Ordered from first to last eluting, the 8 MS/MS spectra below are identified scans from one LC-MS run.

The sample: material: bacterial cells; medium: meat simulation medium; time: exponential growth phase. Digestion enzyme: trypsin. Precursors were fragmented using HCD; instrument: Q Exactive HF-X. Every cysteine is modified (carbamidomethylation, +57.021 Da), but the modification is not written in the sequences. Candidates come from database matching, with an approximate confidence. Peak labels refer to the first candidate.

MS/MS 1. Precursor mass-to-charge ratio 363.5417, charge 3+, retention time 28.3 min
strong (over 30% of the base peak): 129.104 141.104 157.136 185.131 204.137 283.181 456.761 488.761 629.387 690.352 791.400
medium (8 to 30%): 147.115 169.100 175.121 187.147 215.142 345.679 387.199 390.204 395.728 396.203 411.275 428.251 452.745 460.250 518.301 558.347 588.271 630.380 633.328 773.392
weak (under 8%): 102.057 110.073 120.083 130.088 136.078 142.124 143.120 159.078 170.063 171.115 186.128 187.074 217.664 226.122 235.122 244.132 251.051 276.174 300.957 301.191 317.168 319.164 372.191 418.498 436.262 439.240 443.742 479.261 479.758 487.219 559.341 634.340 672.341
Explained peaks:
147.12  y1
487.22  b4
588.27  b5
130.09  y1-NH3
102.06  E immonium
Suggested sequence: QQTETIAGIK (85%)
Elemental formula: C46H81N13O17; Intensity explained: 3%; From protein: Transcription-repair-coupling factor (mfd, A0AAW8R9C1); Measured neutral mass: 1087.603 Da

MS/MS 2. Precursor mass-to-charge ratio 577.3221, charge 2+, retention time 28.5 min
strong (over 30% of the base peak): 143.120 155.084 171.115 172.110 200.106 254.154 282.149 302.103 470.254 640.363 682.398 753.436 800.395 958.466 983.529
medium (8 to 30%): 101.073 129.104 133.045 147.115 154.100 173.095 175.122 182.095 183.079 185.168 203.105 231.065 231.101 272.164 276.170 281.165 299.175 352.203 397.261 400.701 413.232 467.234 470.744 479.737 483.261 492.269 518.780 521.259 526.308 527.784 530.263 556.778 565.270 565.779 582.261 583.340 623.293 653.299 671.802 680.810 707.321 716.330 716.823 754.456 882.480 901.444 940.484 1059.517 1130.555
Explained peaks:
147.12  y1
397.26  y3
526.31  y4
682.40  y6
753.44  y7
882.48  y8
983.53  y9
492.27  y9(2+)
527.78  y10(2+)
171.12  b2
272.16  b3
129.10  y1-H2O
483.26  y9-H2O(2+)
518.78  y10-H2O(2+)
254.15  b3-H2O
143.12  a2
Suggested sequence: VATEAGVEHIK (99%)
Elemental formula: C50H84N14O17; Intensity explained: 29%; From protein: UDP-N-acetylmuramoylalanine--D-glutamate ligase (murD, A0A1D2LHU6); Measured neutral mass: 1152.630 Da
Probably mixed in: QAVANDATGTCGIGHTR (3+, m/z 576.95): y1 175.12, b2 200.11, y2 276.17, b3 299.18, y3 413.23, y4 470.25, y5 583.34, y6 640.36, y7 800.40, y8 901.44, y9 958.47, y10 1059.52, y11 1130.56

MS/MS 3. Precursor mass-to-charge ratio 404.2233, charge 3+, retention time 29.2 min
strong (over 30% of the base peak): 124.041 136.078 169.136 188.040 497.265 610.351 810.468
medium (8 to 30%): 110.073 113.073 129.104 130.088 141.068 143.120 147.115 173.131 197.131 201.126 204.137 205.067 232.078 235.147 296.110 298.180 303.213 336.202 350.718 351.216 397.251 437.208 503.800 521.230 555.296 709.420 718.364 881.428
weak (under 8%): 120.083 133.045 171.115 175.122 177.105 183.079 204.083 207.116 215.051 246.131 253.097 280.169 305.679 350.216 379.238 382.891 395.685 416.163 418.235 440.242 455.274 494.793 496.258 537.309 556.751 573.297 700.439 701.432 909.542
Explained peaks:
175.12  y1
440.24  y3
497.27  y4
610.35  y5
305.68  y5(2+)
709.42  y6
810.47  y7
909.54  y8
455.27  y8(2+)
503.80  y9(2+)
336.20  y9(3+)
205.07  b2
494.79  y9-H2O(2+)
141.07  b2-CH4SO
537.31  b6-CH4SO
382.89  p-CH4SO(3+)
280.17  PVT-H2O internal
298.18  PVT internal
397.25  PVTV internal
110.07  H immonium
Suggested sequence: GM[Oxidation]PVTVIGHQR (99%)
Elemental formula: C51H87N17O15S; Intensity explained: 31%; From protein: Acetyl-coenzyme A carboxylase carboxyl transferase subunit alpha (accA, A0A1D2LE85); Measured neutral mass: 1209.648 Da
Probably mixed in: VACYYHDVGK (3+, m/z 404.53): y1 147.12, b2 171.12, y2 204.14, y4 418.24, y5 555.30, y6 718.36, y7 881.43

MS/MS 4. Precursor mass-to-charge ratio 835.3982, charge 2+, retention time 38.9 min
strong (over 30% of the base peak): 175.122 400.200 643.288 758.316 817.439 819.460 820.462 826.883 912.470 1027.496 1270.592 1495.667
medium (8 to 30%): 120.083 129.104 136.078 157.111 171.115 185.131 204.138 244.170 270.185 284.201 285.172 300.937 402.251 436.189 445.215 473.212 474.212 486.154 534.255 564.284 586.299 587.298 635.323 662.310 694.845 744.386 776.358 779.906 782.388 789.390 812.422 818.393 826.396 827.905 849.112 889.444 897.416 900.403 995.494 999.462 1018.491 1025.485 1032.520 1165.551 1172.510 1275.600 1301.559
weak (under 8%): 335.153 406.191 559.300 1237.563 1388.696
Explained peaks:
175.12  y1
912.47  y8
1027.50  y9
1270.59  y11
285.17  b2
400.20  b3
643.29  b5
758.32  b6
999.46  b9
1495.67  b13
157.11  y1-H2O
436.19  y3-NH3
826.40  p-H2O(2+)
826.88  p-NH3(2+)
171.12  AV internal
120.08  F immonium
136.08  Y immonium
Suggested sequence: RQDQDDAAVFAYDR (90%)
Elemental formula: C70H104N22O26; Intensity explained: 46%; From protein: Alpha,alpha-phosphotrehalase (treC, A0A1D2LT62); Measured neutral mass: 1668.782 Da

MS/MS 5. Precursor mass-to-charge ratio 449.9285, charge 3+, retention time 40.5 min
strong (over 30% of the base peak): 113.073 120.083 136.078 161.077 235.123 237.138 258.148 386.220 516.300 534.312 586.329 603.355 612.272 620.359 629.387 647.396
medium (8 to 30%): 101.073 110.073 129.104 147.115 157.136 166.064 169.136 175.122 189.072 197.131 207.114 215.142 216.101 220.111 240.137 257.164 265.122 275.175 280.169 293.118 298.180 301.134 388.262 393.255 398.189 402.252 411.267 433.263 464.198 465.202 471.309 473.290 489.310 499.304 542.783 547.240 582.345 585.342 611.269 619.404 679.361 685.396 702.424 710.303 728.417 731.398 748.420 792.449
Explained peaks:
175.12  y1
402.25  y3
473.29  y4
620.36  y5
748.42  y6
386.22  b3
499.30  b4
728.42  b6
731.40  y6-NH3
582.35  b5-H2O
471.31  a4
101.07  Q immonium
120.08  F immonium
Suggested sequence: RTQLTQFANIR (90%)
Elemental formula: C58H98N20O17; Intensity explained: 16%; From protein: DNA gyrase subunit A (gyrA, A0A2X0Q2P5); Measured neutral mass: 1346.764 Da

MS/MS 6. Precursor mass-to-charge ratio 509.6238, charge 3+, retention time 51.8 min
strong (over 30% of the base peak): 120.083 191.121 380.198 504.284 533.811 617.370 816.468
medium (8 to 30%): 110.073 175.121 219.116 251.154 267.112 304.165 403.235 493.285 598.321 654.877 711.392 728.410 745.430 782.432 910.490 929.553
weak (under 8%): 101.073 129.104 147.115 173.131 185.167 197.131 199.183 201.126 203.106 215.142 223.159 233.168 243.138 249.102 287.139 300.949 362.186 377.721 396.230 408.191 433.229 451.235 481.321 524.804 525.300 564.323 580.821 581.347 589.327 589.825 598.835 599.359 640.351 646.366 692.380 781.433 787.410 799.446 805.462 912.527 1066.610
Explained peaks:
175.12  y1
304.17  y2
403.24  y3
504.28  y4
617.37  y5
745.43  y6
816.47  y7
929.55  y8
1066.61  y9
533.81  y9(2+)
654.88  y11(2+)
728.41  y12(2+)
219.12  b2
711.39  b6
782.43  b7
910.49  b8
287.14  y2-NH3
599.36  y5-H2O
799.45  y7-NH3
912.53  y8-NH3
524.80  y9-H2O(2+)
525.30  y9-NH3(2+)
589.33  y10-H2O(2+)
589.83  y10-NH3(2+)
646.37  y11-NH3(2+)
191.12  a2
173.13  TV-CO internal
197.13  LT-H2O internal
201.13  TV internal
215.14  LT internal
223.16  HL-CO internal
243.14  IE internal
249.10  EH-H2O internal
251.15  HL internal
267.11  EH internal
362.19  IEH-H2O internal
380.20  IEH internal
451.24  EHLA internal
493.29  IEHL internal
101.07  Q immonium
110.07  H immonium
120.08  F immonium
Suggested sequence: AFIEHLAQLTVER (99%)
Elemental formula: C69H111N19O20; Intensity explained: 88%; Measured neutral mass: 1525.850 Da

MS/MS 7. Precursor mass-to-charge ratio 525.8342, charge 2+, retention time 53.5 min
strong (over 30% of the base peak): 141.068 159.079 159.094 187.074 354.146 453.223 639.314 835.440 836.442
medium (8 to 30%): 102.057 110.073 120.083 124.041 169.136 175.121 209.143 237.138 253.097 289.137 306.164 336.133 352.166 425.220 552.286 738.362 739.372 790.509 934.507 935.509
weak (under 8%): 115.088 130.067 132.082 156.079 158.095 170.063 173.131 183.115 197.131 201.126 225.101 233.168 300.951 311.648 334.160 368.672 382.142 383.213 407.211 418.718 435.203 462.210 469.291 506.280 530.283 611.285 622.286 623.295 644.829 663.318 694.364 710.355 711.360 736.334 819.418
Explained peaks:
175.12  y1
790.51  y7
469.29  y8(2+)
158.10  y1-NH3
233.17  a2
120.08  F immonium
Suggested sequence: LFGFLGLKR (90%)
Elemental formula: C52H83N13O10; Intensity explained: 6%; From protein: Large ribosomal subunit assembly factor BipA (typA, A0A1D2L7H3); Measured neutral mass: 1049.654 Da

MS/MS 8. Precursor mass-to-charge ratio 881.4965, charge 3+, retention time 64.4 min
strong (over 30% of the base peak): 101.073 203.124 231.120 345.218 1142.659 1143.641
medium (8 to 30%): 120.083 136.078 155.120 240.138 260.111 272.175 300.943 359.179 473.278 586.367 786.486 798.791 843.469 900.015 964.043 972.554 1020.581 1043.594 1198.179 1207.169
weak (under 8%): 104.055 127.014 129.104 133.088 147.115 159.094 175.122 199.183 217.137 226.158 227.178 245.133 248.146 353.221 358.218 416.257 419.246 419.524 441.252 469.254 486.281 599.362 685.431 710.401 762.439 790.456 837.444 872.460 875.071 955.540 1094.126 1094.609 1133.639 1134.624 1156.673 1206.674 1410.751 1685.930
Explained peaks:
147.12  y1
345.22  y3
416.26  y4
473.28  y5
586.37  y6
685.43  y7
786.49  y8
972.55  y9
1043.59  y10
1156.67  y11
1685.93  y16
843.47  y16(2+)
900.02  y17(2+)
964.04  y18(2+)
1020.58  y19(2+)
1094.13  y20(2+)
1142.66  y21(2+)
1206.67  y22(2+)
231.12  b2
359.18  b3
129.10  y1-H2O
955.54  y9-NH3
1133.64  y21-H2O(2+)
1198.18  y22-NH3(2+)
203.12  a2
217.14  PF-CO internal
245.13  PF internal
260.11  MQ internal
358.22  PFL internal
441.25  QLAQ internal
486.28  QPFL internal
599.36  PFLQL internal
101.07  Q immonium
104.06  M immonium
120.08  F immonium
159.09  W immonium
1207.17  y22(2+)+i
Suggested sequence: VMQPFLQLAQSDKIAWTVLGAPTK (99%)
Elemental formula: C122H196N30O33S; Intensity explained: 67%; Measured neutral mass: 2641.468 Da